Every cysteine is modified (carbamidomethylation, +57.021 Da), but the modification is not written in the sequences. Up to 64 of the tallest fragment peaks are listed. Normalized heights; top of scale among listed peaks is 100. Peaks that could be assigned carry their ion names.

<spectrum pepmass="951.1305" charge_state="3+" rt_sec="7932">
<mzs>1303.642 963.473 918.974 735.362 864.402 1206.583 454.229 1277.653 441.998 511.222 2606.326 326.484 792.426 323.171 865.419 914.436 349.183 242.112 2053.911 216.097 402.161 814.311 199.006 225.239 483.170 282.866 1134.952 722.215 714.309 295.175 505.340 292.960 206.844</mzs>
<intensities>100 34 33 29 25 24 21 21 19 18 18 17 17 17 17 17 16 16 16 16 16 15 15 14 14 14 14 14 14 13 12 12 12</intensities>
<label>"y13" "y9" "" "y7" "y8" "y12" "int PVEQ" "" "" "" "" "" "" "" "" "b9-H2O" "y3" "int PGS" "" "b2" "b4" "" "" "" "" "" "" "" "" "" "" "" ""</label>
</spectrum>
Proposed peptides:
- NTGELFAQAPVEQYPGSVVEAVTDSSR 90%
Formula: C123H191N33O45
Calculated mass: 2850.3672 Da
Matched intensity: 47%
Source protein: NECAP endocytosis associated 2 (NECAP2, A0A671THZ0)
Organism: Sparus aurata
Order not fixed by the main ion series: N1-T2, G3-E4, L5-Y14, G16-V18, A21-D24, S25-R27

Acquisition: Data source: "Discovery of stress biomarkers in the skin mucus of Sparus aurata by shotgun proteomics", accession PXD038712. The sample comes from Sparus aurata. Sample conditions: material: skin mucus; treatment: hypoxia. Cleaved with trypsin. The mass spectrometer used for acquisition was Q Exactive.